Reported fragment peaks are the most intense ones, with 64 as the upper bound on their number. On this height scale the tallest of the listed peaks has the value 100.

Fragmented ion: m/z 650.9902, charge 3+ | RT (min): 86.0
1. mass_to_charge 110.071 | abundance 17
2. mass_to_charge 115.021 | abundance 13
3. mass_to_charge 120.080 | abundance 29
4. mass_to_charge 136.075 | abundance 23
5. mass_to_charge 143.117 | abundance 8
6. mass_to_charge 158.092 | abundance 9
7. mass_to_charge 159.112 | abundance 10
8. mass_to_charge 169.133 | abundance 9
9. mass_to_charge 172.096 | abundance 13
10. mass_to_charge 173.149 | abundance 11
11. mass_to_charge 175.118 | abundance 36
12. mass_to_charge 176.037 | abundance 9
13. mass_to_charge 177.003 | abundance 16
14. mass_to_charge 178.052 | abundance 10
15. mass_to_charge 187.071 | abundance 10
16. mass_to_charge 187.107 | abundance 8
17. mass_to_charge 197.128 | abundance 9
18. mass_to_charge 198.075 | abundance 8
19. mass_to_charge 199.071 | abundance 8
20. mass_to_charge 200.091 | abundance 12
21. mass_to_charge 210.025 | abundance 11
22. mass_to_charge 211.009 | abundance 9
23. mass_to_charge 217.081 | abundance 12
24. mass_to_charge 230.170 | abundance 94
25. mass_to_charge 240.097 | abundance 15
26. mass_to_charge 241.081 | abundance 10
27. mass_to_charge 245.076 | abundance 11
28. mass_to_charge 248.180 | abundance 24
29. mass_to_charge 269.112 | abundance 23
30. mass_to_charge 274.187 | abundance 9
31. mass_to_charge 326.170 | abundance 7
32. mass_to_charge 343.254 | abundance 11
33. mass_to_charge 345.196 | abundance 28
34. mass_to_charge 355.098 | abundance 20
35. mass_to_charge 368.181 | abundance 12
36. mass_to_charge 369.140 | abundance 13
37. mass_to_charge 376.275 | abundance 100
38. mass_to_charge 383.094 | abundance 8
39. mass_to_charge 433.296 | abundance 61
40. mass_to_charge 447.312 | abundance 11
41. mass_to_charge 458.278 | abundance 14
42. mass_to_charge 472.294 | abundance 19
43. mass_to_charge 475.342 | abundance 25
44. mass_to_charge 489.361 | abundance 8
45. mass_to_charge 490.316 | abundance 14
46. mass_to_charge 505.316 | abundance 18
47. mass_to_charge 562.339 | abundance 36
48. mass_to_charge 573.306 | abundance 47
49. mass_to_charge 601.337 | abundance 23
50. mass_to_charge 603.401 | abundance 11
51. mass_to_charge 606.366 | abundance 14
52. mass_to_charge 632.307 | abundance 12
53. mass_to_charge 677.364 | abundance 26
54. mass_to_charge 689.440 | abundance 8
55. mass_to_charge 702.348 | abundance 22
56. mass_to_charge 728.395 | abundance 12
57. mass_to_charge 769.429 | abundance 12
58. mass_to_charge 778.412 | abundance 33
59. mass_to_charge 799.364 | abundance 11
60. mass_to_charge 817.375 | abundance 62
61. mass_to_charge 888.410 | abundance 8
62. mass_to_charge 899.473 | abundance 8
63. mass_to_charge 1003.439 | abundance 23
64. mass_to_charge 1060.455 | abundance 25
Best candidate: [TMT6plex]-DLDEDAN[Deamidated]GITDEGK[TMT6plex]
Conf.: 0.99
Formula: C75[13C]8H133N17[15N]2O34
Calculated monoisotopic mass: 1949.9471 Da
Bonds covered: 13 of 13
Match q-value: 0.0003
Protein's organism: Homo sapiens
Measured neutral mass: 1949.949 Da
Stretches of unproven order: none
Fragment ions: 376.275 y_1 | 230.170 whole tag | 817.375 b_5 | 433.296 y_2 | 573.306 b_3 | 562.339 y_3 | 778.412 y_5 | 345.196 b_1 | 677.364 y_4 | 1060.455 b_8 | 1003.439 b_7 | 702.348 b_4 | 458.278 b_2 | 799.364 b_5-H2O | 888.410 b_6

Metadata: The material is from Homo sapiens. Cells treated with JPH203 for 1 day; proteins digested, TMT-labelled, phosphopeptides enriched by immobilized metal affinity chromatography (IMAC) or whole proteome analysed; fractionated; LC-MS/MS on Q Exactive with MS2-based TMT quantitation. Conditions of this sample: strain: HuCCT1; material: biliary tract cancer cells; extract: whole proteome. The protein sample was treated with trypsin for digestion. The instrument in this experiment was Q Exactive.